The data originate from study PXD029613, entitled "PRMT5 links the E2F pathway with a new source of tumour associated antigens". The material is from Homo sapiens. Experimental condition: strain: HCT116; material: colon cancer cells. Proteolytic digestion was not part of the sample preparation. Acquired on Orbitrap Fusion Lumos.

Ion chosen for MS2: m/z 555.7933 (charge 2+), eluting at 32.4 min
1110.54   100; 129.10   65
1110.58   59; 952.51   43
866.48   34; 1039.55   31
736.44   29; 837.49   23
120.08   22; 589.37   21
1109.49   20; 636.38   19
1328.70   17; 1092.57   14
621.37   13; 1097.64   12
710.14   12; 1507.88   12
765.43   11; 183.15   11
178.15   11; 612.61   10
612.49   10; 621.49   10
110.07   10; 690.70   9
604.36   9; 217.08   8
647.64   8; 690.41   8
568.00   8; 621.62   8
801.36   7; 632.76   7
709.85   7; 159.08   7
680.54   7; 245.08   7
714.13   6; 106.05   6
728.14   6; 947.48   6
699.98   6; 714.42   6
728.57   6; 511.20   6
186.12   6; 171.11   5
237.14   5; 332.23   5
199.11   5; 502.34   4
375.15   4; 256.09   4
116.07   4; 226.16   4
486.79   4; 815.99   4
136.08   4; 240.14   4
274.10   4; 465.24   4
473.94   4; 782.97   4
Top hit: ASDTFSGIGKK
P(correct): 99%
Other candidates: none
Chemical formula: C48H79N13O17
Share of listed intensity explained: 38%
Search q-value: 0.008
Species: Homo sapiens
Measured neutral mass: 1109.572 Da
Order not fixed by the main ion series: G7-I8, G9-K11
Peak labels:
- 332.23: y3
- 502.34: y5
- 589.37: y6
- 736.44: y7
- 837.49: y8
- 952.51: y9
- 1039.55: y10
- 159.08: b2
- 274.10: b3
- 375.15: b4
- 129.10: y1-18
- 256.09: b3-18
- 1110.58: p
- 120.08: imm(F)